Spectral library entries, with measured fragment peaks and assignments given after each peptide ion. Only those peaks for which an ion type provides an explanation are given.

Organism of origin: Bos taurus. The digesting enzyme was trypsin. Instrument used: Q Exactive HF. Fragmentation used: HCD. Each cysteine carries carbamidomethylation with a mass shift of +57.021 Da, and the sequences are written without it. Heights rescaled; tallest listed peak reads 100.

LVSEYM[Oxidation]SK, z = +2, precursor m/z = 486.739
147.113:23 [y_1]
185.165:100 [a_2]
213.159:25 [b_2]
234.145:13 [y_2]
380.144:8 [int(SEY)]
544.244:18 [y_4]
696.318:42 [y_6-64]
760.318:57 [y_6]
Estimated probability: 99%